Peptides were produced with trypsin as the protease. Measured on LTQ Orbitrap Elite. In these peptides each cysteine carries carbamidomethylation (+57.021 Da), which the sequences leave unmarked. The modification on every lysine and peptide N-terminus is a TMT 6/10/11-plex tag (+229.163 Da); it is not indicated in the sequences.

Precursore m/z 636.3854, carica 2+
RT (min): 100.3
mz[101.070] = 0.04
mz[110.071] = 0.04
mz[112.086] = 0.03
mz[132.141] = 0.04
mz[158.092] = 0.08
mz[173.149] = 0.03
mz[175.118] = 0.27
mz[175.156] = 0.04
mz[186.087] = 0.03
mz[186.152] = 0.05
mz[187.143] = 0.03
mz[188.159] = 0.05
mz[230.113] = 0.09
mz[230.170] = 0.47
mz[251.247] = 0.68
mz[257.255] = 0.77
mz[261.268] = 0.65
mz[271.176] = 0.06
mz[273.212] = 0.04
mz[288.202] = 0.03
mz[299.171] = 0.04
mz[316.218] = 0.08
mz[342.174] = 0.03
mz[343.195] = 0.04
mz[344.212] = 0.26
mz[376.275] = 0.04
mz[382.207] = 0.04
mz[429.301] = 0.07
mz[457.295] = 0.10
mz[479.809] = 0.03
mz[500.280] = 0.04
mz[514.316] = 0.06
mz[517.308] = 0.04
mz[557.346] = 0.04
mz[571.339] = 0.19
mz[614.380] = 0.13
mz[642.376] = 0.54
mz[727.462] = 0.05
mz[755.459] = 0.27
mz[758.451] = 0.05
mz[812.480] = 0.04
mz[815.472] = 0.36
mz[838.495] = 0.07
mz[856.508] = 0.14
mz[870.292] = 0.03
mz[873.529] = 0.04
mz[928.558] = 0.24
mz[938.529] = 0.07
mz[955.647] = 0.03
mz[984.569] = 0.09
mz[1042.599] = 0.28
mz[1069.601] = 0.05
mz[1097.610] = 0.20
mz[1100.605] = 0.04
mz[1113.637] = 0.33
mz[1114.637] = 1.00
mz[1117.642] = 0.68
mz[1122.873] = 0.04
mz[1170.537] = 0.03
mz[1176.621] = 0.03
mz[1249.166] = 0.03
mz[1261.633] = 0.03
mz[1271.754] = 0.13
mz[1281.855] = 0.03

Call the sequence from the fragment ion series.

Precursor neutral mass is 1270.756 Da (m/z 636.3854, charge state 2+).

With water plus a proton (19.018) as the starting point, the y ladder from the C-terminus reads:
y1 175.118: +156.100 = R
y2 288.202: +113.084 = L/I
y4 517.308: +229.106 = a gap, perhaps Q + T
y 758.451: +241.143 = a gap, perhaps L/I + Q
y 815.472: +57.021 = G
y 928.558: +113.086 = L/I
Whole peptide (MH+) minus the last y ion: 343.21 = N with the terminal +229.16

The b series is read from the N-terminus and starts from a proton (1.007):
b1 344.212: +343.205 = N with the terminal +229.16
b2 457.295: +113.083 = L/I
b3 514.316: +57.021 = G
b4 571.339: +57.023 = G
b5 642.376: +71.037 = A
b6 755.459: +113.083 = L/I
b7 856.508: +101.049 = T
b8 984.569: +128.061 = Q
From the last b ion up to MH+ less water: 269.18 = a gap, perhaps L/I + R

Match = NIGGAITQIR, mass (calc.) = 1270.756 Da. Note that the steps do not separate L from I.

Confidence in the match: 99%
Explained peaks: 642.376 is b5+ | 230.170 is intact tag | 815.472 is y8+ | 175.118 is y1+ | 755.459 is b6+ | 344.212 is b1+ | 928.558 is y9+ | 571.339 is b4+ | 856.508 is b7+ | 614.380 is a5+ | 1271.754 is precursor+ | 457.295 is b2+ | 984.569 is b8+ | 316.218 is a1+ | 158.092 is y1-NH3+ | 838.495 is b7-H2O+ | 429.301 is a2+ | 271.176 is y2-NH3+ | 514.316 is b3+ | 758.451 is y7+ | 727.462 is a6+ | 101.070 is immonium Q | 500.280 is y4-NH3+ | 517.308 is y4+ | 299.171 is int IGGA | 343.195 is int ITQ | 112.086 is immonium R-NH3 | 186.087 is int GGA | 288.202 is y2+